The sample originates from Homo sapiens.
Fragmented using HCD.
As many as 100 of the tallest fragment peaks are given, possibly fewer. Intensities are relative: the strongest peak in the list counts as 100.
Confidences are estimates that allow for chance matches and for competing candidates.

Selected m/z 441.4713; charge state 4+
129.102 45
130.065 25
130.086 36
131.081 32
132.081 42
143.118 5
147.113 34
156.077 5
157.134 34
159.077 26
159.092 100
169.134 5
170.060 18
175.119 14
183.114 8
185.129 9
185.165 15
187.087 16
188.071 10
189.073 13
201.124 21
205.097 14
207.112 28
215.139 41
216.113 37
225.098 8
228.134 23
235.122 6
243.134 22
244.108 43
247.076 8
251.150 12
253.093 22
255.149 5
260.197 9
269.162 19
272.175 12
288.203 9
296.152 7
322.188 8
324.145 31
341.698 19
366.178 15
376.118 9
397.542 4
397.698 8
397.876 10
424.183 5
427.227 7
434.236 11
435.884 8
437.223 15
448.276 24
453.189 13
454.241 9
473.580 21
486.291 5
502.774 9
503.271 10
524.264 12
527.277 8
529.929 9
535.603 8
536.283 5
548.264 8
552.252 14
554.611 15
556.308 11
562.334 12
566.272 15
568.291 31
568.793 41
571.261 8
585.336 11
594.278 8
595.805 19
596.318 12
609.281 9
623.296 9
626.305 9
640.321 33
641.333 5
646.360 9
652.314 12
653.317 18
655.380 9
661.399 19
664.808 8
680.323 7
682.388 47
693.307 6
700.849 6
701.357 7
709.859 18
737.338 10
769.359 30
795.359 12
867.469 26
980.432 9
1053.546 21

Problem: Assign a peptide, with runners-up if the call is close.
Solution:
* TGWLDHWGQPHSTIK [99%]

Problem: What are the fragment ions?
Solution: 147.113 -> y1, 260.197 -> y2, 448.276 -> y4, 585.336 -> y5, 682.388 -> y6, 341.698 -> y6++, 228.134 -> y6+++, 867.469 -> y8, 434.236 -> y8++, 1053.546 -> y9, 527.277 -> y9++, 595.805 -> y10++, 397.542 -> y10+++, 653.317 -> y11++, 435.884 -> y11+++, 709.859 -> y12++, 473.580 -> y12+++, 535.603 -> y13+++, 554.611 -> y14+++, 159.077 -> b2, 129.102 -> y1-H2O, 130.086 -> y1-NH3, 693.307 -> b12-NH3++, 131.081 -> a2, 366.178 -> internal LDH, 536.283 -> internal PHSTI, 159.092 -> Imm-W